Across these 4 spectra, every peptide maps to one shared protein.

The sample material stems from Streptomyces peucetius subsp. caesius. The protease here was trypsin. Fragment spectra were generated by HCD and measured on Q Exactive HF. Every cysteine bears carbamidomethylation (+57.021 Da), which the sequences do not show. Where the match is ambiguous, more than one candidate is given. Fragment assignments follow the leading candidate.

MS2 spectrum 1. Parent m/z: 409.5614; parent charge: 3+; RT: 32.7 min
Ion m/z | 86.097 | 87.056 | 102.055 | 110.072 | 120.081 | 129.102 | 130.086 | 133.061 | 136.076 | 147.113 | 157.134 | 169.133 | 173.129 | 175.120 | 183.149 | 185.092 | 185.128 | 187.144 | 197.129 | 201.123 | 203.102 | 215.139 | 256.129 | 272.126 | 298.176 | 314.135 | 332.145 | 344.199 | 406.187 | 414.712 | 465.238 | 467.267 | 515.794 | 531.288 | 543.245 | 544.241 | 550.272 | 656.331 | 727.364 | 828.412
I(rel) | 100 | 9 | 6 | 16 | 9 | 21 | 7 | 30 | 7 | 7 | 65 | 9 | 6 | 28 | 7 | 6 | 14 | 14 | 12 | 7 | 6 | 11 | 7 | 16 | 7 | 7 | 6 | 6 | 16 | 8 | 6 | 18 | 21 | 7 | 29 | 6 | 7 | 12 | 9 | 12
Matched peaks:
- Imm-L/I, 86.10
- Imm-H, 110.07
- a2, 157.13
- y1, 175.12
- internal TT-H2O, 185.09
- b2, 185.13
- internal LT-CO, 187.14
- internal LT-H2O, 197.13
- internal TT, 203.10
- internal LT, 215.14
- y4++, 272.13
- y3, 406.19
- y7++, 414.71
- y8++, 465.24
- y4, 543.25
- y5, 656.33
- y6, 727.36
- y7, 828.41
First choice: AILTTAIHACR 0.99

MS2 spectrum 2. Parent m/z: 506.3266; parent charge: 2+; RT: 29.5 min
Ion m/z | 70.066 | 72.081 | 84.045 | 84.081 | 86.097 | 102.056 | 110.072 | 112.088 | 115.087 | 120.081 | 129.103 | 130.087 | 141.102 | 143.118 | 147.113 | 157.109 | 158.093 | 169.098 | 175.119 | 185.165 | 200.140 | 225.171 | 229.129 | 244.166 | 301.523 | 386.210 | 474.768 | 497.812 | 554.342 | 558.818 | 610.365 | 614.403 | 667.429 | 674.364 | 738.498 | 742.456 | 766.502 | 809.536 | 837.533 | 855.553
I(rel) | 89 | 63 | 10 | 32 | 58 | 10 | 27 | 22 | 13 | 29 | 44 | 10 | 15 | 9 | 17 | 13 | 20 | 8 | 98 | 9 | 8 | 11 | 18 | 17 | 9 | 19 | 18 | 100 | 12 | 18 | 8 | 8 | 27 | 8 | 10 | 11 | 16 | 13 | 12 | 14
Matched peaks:
- Imm-V, 72.08
- Imm-Q-NH3, 84.05
- Imm-L/I, 86.10
- Imm-R-NH3, 112.09
- y1-H2O, 157.11
- y1-NH3, 158.09
- y1, 175.12
- y2-NH3, 229.13
- p-NH3++, 497.81
- b5, 554.34
- y6, 614.40
- b6, 667.43
- a7, 738.50
- y7, 742.46
- b7, 766.50
- a8, 809.54
- b8, 837.53
- y8, 855.55
First choice: RLQGVLVAR 0.99

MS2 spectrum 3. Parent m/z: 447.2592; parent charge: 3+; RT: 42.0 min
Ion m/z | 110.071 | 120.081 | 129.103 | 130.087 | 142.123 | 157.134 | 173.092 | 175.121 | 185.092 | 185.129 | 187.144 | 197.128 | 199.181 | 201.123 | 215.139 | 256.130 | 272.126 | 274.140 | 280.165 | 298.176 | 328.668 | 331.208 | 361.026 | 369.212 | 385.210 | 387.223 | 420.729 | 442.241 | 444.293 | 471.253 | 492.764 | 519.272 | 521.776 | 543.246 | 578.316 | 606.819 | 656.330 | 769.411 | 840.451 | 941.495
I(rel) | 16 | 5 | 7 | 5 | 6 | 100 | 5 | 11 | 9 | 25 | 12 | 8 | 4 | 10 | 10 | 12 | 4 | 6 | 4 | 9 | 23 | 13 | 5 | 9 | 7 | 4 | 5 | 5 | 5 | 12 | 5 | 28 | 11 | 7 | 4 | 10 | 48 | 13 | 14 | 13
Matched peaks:
- Imm-H, 110.07
- a2, 157.13
- internal TA, 173.09
- b2, 185.13
- internal LT-CO, 187.14
- internal LT-H2O, 197.13
- internal LT, 215.14
- internal TTA-H2O, 256.13
- internal TTA, 274.14
- y5++, 328.67
- y6++, 385.21
- internal LTTA, 387.22
- y7++, 420.73
- y8++, 471.25
- y4, 519.27
- y9++, 521.78
- y10++, 578.32
- y5, 656.33
- y6, 769.41
- y7, 840.45
- y8, 941.50
First choice: AILTTAIHACRL 0.90

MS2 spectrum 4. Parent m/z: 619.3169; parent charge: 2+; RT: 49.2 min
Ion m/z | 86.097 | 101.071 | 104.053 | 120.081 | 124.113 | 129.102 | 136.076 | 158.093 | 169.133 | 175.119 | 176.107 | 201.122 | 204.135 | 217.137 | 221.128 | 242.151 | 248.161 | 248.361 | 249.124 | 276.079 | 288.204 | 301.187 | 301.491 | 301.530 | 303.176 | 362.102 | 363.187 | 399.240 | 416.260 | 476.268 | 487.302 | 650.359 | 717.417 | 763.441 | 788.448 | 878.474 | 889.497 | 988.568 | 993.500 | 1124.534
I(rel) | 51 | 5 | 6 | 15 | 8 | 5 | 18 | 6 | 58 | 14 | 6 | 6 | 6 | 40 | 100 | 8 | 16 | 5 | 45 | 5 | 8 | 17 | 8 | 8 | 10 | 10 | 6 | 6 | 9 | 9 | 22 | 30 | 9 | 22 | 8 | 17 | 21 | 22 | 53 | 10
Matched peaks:
- Imm-L/I, 86.10
- Imm-M, 104.05
- Imm-Y, 136.08
- y1-NH3, 158.09
- y1, 175.12
- a2, 217.14
- internal ALG, 242.15
- y3, 303.18
- internal MDD, 362.10
- y4-NH3, 399.24
- y4, 416.26
- y5, 487.30
- y6, 650.36
- y7, 763.44
- y8, 878.47
- y9, 993.50
- y10, 1124.53
First choice: IMDDLYALGAR 0.99
Likely also present: TFVTALQLDTK [z=2] - y2 248.16, b2 249.12, y3 363.19, y4 476.27, y7 788.45, y8 889.50, y9 988.57

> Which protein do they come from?
ATP phosphoribosyltransferase (hisG, A0ABY6I4W2).

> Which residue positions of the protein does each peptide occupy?
RLQGVLVAR (200-208), IMDDLYALGAR (260-270), AILTTAIHACR (271-281), AILTTAIHACRL (271-282).

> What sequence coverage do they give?
11% (32 of 282 residues).